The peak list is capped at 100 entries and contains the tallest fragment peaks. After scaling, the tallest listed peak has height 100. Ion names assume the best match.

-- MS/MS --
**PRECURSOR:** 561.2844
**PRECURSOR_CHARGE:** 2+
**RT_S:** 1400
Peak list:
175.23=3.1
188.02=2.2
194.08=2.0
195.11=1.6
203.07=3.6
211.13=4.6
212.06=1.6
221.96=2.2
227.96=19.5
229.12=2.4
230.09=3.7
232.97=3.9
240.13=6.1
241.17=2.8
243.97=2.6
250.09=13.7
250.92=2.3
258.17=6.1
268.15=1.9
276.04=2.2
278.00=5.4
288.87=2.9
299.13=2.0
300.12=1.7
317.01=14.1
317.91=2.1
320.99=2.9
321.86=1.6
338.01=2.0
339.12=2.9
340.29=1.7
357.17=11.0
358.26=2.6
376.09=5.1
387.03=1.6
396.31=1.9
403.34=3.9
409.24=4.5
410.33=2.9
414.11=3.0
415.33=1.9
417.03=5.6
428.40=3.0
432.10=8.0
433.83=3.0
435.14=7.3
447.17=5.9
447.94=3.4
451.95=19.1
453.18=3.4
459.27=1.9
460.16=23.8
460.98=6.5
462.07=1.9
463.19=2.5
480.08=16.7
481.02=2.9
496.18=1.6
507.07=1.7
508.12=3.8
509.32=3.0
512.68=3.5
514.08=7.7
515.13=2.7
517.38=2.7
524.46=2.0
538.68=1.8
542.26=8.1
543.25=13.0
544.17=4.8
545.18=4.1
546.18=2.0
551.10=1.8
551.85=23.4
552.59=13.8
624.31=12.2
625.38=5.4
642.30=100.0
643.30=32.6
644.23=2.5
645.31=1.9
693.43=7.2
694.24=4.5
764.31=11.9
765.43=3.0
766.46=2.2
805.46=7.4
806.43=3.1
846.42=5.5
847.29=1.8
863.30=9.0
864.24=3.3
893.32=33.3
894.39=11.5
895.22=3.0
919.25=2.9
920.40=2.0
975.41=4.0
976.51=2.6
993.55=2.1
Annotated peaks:
203.07	b2
276.04	y2
317.01	b3
432.10	y3
460.16	y7++
480.08	b4
481.02	b4 13C
624.31	y5-H2O
642.30	y5
643.30	y5 13C
805.46	y6
806.43	y6 13C
846.42	b7
847.29	b7 13C
975.41	b8
976.51	b8 13C
Match: SDNYPLREK (prob. 99%)
Mods: none; Molecular formula: C48H76N14O17; Monoisotopic mass: 1120.5513 Da; Precursor error: +2.6 ppm; Explained intensity: 37%; Protein match: Co-chaperone protein DjlA (djlA, Q7AHS5); Protein positions: 106-114; Taxon: Escherichia coli

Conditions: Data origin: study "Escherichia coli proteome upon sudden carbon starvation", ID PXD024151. Taxonomy: Escherichia coli. The study compares the proteome of Escherichia coli in exponential growth in LB with cells that were suddenly shifted to carbon-free M9 salts for 4 hours. Each condition has two biological replicates, analysed label-free. Conditions of this sample: material: cells. Protein cleavage by trypsin. MS2 spectra: CID, acquired on LTQ Orbitrap Elite. Fragment m/z values are accurate only to about 0.5.